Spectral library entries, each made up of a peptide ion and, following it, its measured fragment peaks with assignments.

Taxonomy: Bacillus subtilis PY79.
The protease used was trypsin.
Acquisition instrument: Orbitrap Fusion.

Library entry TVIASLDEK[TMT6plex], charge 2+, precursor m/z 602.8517
102.055 [12] = imm(E)
110.072 [5]
120.081 [4]
136.076 [27]
145.061 [12]
157.134 [5] = internal IA-28
173.056 [45]
173.129 [47] = a2
175.119 [7]
176.160 [4]
185.129 [6] = internal IA
201.124 [36] = b2
230.171 [37] = cleaved tag
247.109 [4]
248.182 [6]
254.151 [6]
259.093 [3]
259.265 [100]
265.119 [6]
302.099 [16]
314.209 [7] = b3
376.277 [68] = y1
475.346 [22]
487.310 [6] = y2-18
500.357 [5]
505.320 [36] = y2
576.394 [27]
620.348 [37] = y3
733.432 [15] = y4
739.458 [12]
789.449 [3]
820.464 [33] = y5
873.492 [4] = y6-18
891.501 [30] = y6
933.503 [10]
1004.586 [10] = y7
1029.448 [4]
1032.570 [5]
1161.599 [6]
1204.622 [5]
How sure: confident, 99%

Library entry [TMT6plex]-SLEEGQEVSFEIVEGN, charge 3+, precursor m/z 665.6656
102.055 [20] = imm(E)
110.072 [8]
120.081 [30] = imm(F)
133.061 [18] = y1
136.076 [30]
173.056 [17] = y2-17
175.119 [13]
190.083 [8] = y2
201.124 [15]
207.113 [14]
229.119 [12]
230.171 [41] = cleaved tag
235.108 [11]
241.083 [9]
248.182 [8]
259.269 [100]
277.119 [9]
288.204 [8]
312.156 [7]
317.176 [10]
340.151 [7]
354.203 [9]
364.152 [12] = internal SFE
371.168 [9]
376.277 [61]
430.288 [12] = b2
447.314 [15]
475.345 [11]
505.320 [19]
507.269 [8]
559.331 [33] = b3
618.404 [10]
677.406 [9]
688.373 [36] = b4
689.441 [19]
745.396 [25] = b5
873.453 [36] = b6
1002.496 [62] = b7
1101.565 [11] = b8
1170.584 [24] = b9-18
How sure: confident, 99%